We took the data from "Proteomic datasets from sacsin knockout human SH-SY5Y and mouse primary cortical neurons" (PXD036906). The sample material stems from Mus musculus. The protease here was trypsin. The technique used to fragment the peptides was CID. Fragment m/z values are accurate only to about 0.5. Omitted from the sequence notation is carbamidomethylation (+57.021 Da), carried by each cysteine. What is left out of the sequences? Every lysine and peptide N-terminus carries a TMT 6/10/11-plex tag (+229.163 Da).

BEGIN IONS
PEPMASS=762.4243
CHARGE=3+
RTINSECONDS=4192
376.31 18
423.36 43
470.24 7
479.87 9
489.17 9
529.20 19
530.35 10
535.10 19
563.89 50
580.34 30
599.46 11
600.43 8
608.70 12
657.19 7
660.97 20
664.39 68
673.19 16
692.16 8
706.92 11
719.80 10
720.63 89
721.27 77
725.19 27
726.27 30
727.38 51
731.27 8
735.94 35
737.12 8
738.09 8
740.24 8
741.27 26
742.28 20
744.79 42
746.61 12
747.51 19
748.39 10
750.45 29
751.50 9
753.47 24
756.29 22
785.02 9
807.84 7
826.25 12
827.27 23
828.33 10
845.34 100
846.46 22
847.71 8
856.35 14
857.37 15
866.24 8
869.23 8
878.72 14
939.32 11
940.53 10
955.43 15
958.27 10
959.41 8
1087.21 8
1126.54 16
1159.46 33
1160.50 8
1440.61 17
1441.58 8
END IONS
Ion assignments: 376.31: y1 +K, 489.17: y2 +I, 845.34: y6, 423.36: y6++, 958.27: y7 +L, 479.87: y7++, 1126.54: y9 +PA, 563.89: y9++, 692.16: y11++ +QE, 807.84: y13++ +AC, 1159.46: b9, 580.34: b9++, 664.39: b11++ +PA, 1440.61: b12 +L, 720.63: b12++, 955.43: b17++, 529.20: y3-NH3, 731.27: y5-NH3, 827.27: y6-H2O, 470.24: b3-NH3, 828.33: y6-H2O iso1, 846.46: y6 iso1, 959.41: y7 iso1, 1160.50: b9 iso1, 1441.58: b12 iso1
Leading candidate: TVGLAACQEPALPSN[+0.9840]GIK
P(correct): 90%
PTMs: deamidation on N15; Theoretical neutral mass: 2284.2503 Da; Explained intensity: 48%; Species: Mus musculus; Measured neutral mass: 2284.251 Da